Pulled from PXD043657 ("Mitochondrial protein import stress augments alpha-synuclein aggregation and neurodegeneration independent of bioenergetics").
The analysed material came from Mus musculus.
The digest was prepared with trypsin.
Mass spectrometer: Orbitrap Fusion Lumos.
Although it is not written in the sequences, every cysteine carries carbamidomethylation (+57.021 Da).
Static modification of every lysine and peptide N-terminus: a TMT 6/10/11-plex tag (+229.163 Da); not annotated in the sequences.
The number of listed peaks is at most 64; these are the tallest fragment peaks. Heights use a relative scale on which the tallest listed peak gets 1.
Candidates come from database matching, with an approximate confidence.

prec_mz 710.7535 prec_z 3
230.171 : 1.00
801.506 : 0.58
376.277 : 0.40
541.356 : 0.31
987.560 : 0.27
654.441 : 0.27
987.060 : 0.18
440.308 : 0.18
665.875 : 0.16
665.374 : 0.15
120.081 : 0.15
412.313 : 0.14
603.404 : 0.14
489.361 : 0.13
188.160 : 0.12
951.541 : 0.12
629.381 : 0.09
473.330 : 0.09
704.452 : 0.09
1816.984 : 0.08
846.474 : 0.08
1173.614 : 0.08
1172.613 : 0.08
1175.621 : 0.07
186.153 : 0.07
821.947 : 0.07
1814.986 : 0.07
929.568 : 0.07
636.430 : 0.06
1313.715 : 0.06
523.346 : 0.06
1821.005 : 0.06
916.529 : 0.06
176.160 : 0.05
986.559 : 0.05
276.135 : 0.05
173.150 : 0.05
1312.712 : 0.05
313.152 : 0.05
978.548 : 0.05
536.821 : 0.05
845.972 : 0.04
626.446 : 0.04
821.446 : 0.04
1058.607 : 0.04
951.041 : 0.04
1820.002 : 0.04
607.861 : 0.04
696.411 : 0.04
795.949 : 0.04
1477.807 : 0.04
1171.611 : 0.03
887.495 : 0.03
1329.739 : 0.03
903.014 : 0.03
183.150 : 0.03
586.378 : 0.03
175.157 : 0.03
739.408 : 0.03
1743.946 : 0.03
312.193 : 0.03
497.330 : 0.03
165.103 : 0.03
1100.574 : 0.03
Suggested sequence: PITIFQERDPTNIK (very strong)
Modifications: only the fixed ones
Fragment ions:
- 120.081: F immonium
- 230.171: whole tag
- 276.135: int. FQ
- 313.152: int. PTN
- 376.277: y1
- 412.313: a2
- 440.308: b2
- 489.361: y2
- 523.346: b3-H2O
- 536.821: y7++
- 541.356: b3
- 586.378: y3-NH3
- 603.404: y3
- 607.861: b8++
- 626.446: a4
- 636.430: b4-H2O
- 654.441: b4
- 665.374: b9++
- 665.875: b9++ iso1
- 704.452: y4
- 801.506: b5
- 821.446: b12++
- 821.947: b12++ iso1
- 845.972: y12++
- 846.474: y12++ iso1
- 916.529: y6
- 929.568: b6
- 1058.607: b7
- 1312.712: b9-NH3
- 1313.715: b9-NH3 iso1
- 1329.739: b9